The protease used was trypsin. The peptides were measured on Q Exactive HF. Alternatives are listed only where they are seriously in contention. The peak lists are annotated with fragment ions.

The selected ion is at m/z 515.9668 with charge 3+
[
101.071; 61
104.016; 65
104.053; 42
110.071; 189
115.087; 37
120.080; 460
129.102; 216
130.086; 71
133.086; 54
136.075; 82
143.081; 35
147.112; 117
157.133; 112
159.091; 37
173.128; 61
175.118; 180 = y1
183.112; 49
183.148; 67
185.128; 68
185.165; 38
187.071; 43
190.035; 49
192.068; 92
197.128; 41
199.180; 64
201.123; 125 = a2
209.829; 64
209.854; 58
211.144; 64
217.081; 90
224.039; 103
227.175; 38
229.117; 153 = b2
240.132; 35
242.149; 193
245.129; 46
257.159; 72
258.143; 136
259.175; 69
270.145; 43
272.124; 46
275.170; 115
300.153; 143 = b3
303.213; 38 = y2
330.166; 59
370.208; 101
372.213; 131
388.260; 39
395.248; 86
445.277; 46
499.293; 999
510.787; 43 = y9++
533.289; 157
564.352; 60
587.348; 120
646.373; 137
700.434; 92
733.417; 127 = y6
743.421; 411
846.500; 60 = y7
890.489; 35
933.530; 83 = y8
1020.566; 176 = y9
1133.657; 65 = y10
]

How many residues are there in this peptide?
It contains 14 residues.

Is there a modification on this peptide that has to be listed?
None.

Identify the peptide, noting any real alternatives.
IDAIISSLSITEKR
Assignment confidence: 99%

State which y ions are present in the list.
y1, y2, y6, y7, y8, y9 and y10.

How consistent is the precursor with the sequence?
Expected m/z 515.9664; deviation +0.8 ppm.